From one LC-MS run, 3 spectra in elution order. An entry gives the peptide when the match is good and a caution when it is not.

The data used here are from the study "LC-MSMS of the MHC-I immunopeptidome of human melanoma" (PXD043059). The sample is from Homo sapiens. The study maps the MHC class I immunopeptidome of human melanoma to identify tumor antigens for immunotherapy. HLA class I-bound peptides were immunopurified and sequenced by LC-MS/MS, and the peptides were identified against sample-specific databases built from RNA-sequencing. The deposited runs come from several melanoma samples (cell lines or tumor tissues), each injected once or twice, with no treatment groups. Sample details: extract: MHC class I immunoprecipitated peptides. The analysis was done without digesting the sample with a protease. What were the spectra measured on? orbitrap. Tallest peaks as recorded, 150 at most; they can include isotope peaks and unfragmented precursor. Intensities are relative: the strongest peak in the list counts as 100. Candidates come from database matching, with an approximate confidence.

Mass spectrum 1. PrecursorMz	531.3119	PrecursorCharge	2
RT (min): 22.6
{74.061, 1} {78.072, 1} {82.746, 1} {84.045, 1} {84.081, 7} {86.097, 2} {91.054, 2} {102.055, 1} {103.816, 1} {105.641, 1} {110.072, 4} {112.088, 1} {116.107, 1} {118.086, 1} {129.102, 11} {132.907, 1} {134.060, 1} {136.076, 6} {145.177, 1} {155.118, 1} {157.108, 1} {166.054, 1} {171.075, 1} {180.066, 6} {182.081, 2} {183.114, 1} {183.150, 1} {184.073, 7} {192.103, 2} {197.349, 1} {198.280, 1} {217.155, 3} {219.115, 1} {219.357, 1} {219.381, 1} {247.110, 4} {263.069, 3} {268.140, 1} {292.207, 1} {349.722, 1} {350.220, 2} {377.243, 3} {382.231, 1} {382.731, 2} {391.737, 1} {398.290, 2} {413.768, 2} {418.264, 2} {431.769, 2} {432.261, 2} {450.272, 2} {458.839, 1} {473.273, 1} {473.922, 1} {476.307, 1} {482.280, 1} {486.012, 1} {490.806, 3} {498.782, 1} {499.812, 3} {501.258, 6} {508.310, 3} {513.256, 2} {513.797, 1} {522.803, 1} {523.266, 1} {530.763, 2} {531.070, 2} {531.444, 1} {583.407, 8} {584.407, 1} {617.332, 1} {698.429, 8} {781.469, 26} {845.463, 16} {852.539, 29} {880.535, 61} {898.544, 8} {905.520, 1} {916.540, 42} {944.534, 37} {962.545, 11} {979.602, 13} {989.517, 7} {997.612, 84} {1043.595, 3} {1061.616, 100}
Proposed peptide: RLKGKDM[Oxidation]VV [0.90]
Observed mass: 1060.609 Da
Assigned peaks:
118.09	y1
217.16	y2
905.52	y8
398.29	b3
583.41	b5
292.21	b5²⁺
698.43	b6
349.72	b6²⁺
845.46	b7
944.53	b8
781.47	b7-CH4SO
880.54	b8-CH4SO
916.54	a8
522.80	precursor-NH3²⁺
1061.62	precursor
84.08	imm. K-NH3
86.10	imm. L/I
112.09	imm. R-NH3
584.41	b5 iso1

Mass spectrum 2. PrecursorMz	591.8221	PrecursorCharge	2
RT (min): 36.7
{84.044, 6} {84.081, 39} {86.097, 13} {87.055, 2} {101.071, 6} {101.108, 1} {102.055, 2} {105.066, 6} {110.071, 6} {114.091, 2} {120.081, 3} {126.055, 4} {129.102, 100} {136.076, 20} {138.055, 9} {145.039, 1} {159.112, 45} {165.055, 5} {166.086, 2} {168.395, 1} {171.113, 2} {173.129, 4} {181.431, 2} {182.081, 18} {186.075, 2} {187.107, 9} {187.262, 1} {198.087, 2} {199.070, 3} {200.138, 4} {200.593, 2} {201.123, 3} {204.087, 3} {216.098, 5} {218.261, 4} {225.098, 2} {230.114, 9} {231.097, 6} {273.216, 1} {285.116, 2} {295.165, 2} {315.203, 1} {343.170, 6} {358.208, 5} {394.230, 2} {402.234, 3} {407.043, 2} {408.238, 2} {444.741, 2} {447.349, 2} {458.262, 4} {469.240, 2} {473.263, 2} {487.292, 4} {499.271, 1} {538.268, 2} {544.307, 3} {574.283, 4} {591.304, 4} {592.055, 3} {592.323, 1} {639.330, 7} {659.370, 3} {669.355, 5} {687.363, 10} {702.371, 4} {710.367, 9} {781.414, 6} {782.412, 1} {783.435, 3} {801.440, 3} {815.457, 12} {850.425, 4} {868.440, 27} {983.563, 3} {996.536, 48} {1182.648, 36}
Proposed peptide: SVKSAAKESLY [0.99]
Observed mass: 1181.630 Da
Assigned peaks:
182.08	y1
295.17	y2
639.33	y5
710.37	y6
781.41	y7
868.44	y8
996.54	y9
187.11	b2
315.20	b3
402.23	b4
473.26	b5
544.31	b6
801.44	b8
444.74	b9²⁺
850.43	y8-H2O
783.44	b8-H2O
983.56	b10-H2O
159.11	a2
230.11	int(SAA)
358.21	int(KSAA)
458.26	int(KESL)
84.04	imm. E-H2O
84.08	imm. K-NH3
86.10	imm. L/I
101.11	imm. K
102.06	imm. E
136.08	imm. Y
782.41	y7 iso1

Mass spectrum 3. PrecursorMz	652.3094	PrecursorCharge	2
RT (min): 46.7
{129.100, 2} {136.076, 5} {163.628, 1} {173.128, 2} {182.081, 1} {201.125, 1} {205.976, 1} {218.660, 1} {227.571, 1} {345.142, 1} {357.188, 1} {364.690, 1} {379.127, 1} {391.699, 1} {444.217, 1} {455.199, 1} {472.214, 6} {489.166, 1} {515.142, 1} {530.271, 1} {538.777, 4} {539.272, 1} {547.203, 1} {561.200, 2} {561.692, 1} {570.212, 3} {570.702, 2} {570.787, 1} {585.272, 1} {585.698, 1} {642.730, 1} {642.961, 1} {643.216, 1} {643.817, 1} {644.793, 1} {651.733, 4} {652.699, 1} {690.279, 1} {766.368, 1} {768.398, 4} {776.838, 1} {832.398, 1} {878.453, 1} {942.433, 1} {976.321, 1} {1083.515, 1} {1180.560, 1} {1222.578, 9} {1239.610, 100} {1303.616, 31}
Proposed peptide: RAEDAM[Oxidation]RLYY [0.60]
Observed mass: 1302.604 Da
Assigned peaks:
182.08	y1
345.14	y2
832.40	y6
357.19	b3
472.21	b4
690.28	b6
1083.52	y9-CH4SO
942.43	b8-NH3
444.22	a4
1303.62	precursor
136.08	imm. Y